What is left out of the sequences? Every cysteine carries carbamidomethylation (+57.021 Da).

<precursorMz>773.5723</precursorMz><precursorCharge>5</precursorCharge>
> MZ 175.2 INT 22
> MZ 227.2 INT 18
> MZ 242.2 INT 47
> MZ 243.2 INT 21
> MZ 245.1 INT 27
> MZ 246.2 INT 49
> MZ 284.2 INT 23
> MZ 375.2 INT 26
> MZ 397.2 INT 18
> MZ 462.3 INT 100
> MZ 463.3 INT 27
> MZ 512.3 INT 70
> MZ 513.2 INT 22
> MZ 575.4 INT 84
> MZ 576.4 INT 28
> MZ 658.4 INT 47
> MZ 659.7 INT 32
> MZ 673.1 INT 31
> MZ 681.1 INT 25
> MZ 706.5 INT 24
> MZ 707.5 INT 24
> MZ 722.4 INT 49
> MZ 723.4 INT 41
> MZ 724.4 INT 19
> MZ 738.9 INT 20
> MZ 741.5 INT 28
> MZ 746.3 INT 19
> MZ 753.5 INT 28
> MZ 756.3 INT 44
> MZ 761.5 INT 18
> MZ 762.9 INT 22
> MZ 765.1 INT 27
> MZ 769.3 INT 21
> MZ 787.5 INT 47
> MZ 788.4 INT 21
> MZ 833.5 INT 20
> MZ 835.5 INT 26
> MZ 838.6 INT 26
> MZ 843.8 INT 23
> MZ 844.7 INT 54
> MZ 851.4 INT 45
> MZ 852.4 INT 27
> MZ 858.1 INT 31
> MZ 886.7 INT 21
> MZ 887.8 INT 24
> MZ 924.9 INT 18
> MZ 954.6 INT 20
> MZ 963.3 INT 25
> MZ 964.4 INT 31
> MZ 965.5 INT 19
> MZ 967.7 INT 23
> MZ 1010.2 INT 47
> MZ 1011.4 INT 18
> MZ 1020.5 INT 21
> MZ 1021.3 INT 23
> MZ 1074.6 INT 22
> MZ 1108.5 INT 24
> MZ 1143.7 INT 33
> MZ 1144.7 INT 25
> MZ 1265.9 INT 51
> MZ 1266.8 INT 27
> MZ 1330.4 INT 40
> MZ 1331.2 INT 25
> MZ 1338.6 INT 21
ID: LKPGEIDPNPETKPARPDPIDMDEDELEM[+15.9949]LSEAR
P(correct): 0.70
Competing matches: LKPGEIDPNPETKPARPDPIDM[+15.9949]DEDELEMLSEAR 0.20
Measured neutral mass: 3862.825 Da
Peak annotations, taking the likeliest candidate: 175.2 [y1], 242.2 [b2], 246.2 [y2], 375.2 [y3], 462.3 [y4], 463.3 [y4 isotope], 575.4 [y5], 576.4 [y5 isotope], 722.4 [y6], 753.5 [b7], 833.5 [b8-NH3 or y7-H2O], 851.4 [y7], 852.4 [y7 isotope], 964.4 [y8], 965.5 [y8 isotope], 967.7 [y25^3+ or b26^3+], 1074.6 [b20-H2O^2+]

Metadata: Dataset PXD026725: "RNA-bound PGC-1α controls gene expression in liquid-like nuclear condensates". Taxonomy: Mus musculus. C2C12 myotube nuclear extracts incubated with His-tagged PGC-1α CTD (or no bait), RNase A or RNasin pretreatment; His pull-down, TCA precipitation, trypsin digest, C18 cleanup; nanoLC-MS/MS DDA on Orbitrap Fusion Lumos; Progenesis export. Protein cleavage by trypsin. Fragment tolerance: 0.5 m/z.